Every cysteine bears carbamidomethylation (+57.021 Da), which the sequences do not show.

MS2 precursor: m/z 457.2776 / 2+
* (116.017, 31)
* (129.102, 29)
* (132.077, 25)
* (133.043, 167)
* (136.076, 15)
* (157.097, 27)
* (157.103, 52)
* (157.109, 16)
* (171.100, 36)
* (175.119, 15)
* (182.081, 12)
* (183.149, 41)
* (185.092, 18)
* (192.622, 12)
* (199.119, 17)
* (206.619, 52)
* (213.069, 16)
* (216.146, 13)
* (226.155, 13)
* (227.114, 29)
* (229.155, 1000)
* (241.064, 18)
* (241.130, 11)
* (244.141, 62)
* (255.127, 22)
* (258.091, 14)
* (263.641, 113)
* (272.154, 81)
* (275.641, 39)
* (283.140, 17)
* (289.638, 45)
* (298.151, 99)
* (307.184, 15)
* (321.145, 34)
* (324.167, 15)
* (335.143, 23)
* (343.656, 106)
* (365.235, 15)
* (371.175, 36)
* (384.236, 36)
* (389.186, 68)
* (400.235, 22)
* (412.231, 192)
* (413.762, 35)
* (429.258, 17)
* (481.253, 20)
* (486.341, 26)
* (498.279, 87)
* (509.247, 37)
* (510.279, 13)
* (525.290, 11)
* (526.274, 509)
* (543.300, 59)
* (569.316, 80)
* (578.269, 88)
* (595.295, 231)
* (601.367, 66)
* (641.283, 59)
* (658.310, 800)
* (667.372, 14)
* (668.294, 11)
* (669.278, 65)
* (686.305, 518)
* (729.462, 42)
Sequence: SPKDVLVR - 0.70 / none of these - 0.30
Matched peaks: y1 (175.119) | y4 (486.341) | y5 (601.367) | y6 (729.462) | y6++ (365.235) | y7++ (413.762) | b2 (185.092) | y1-H2O (157.109) | a2 (157.097)

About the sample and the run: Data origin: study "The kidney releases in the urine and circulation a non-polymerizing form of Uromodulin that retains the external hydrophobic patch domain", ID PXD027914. The biological material was derived from Homo sapiens. The sample: method: Orbitrap Fusion Lumos, chymotrypsin digest, EThcD. Digested with chymotrypsin. MS2 fragmentation method: HCD.